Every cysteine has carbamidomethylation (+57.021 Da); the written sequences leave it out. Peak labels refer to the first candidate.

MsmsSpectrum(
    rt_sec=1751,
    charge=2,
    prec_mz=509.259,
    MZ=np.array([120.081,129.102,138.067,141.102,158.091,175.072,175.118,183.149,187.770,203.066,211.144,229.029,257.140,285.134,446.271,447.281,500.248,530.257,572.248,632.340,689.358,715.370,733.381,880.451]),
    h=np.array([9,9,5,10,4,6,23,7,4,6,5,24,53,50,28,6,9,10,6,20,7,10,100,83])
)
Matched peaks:
175.118,y1
446.271,y4
632.340,y6
733.381,y7
880.451,y8
285.134,b2
572.248,b5
158.091,y1-NH3
715.370,y7-H2O
257.140,a2
500.248,precursor-H2O^2
175.072,int. DS-CO
203.066,int. DS
120.081,imm. F
Leading candidate: HFTADSALR, almost certain
Modifications: none | Chemical formula: C44H68N14O14 | Theoretical neutral mass: 1016.5039 Da | Matched intensity: 82% | Bonds covered: 5 of 8 | Organism: Homo sapiens

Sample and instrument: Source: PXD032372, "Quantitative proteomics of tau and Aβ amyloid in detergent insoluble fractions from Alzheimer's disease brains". The sample under study is from Homo sapiens. Sample details: material: frontal cortex; clinical group: Alzheimer's disease. The enzyme used for digestion was trypsin. Instrument: Orbitrap Eclipse (fragmentation by HCD).